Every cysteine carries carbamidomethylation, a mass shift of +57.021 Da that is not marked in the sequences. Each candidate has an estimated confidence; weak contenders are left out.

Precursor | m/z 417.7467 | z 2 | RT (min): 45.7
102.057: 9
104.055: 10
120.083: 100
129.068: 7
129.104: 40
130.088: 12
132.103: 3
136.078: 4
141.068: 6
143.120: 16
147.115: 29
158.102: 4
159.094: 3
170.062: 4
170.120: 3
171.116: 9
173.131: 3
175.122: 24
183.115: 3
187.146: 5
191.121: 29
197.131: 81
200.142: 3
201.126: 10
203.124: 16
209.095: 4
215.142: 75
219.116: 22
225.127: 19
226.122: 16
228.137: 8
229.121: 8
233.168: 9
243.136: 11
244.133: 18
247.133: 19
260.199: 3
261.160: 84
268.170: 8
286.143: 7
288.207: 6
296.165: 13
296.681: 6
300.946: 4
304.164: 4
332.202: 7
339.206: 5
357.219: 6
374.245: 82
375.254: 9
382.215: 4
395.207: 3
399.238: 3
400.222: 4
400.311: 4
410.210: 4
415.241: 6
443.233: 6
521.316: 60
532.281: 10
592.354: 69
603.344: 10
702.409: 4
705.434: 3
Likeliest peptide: ELAFLNK (very strong, 99%)
Modifications: none | Monoisotopic mass: 833.4647 Da | Mass error: +16.9 ppm | Matched intensity: 66% | Backbone bonds with an ion: 6 of 6 | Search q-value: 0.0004 | Stretches of unproven order: none
Peak assignments:
102.057: 9 <a1>
104.055: 10 <unknown>
120.083: 100 <Imm-F>
129.068: 7 <unknown>
129.104: 40 <y1-H2O>
130.088: 12 <y1-NH3>
132.103: 3 <unknown>
136.078: 4 <unknown>
141.068: 6 <unknown>
143.120: 16 <unknown>
147.115: 29 <y1>
158.102: 4 <unknown>
159.094: 3 <unknown>
170.062: 4 <unknown>
170.120: 3 <unknown>
171.116: 9 <unknown>
173.131: 3 <unknown>
175.122: 24 <unknown>
183.115: 3 <unknown>
187.146: 5 <unknown>
191.121: 29 <int AF-CO>
197.131: 81 <unknown>
200.142: 3 <int LN-CO>
201.126: 10 <unknown>
203.124: 16 <unknown>
209.095: 4 <unknown>
215.142: 75 <a2>
219.116: 22 <int AF>
225.127: 19 <b2-H2O>
226.122: 16 <unknown>
228.137: 8 <int LN>
229.121: 8 <unknown>
233.168: 9 <unknown>
243.136: 11 <b2>
244.133: 18 <y2-NH3>
247.133: 19 <unknown>
260.199: 3 <unknown>
261.160: 84 <y2>
268.170: 8 <unknown>
286.143: 7 <unknown>
288.207: 6 <unknown>
296.165: 13 <b3-H2O>
296.681: 6 <y5++>
300.946: 4 <unknown>
304.164: 4 <unknown>
332.202: 7 <int LAF>
339.206: 5 <unknown>
357.219: 6 <y3-NH3>
374.245: 82 <y3>
375.254: 9 <unknown>
382.215: 4 <unknown>
395.207: 3 <unknown>
399.238: 3 <unknown>
400.222: 4 <unknown>
400.311: 4 <unknown>
410.210: 4 <unknown>
415.241: 6 <unknown>
443.233: 6 <b4-H2O>
521.316: 60 <y4>
532.281: 10 <unknown>
592.354: 69 <y5>
603.344: 10 <unknown>
702.409: 4 <unknown>
705.434: 3 <y6>

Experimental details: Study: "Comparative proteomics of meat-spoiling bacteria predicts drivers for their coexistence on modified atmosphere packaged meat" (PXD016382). Sample conditions: material: bacterial cells; medium: meat simulation medium; time: exponential growth phase. Digested with trypsin. Acquisition details: instrument Q Exactive HF-X, fragmentation HCD.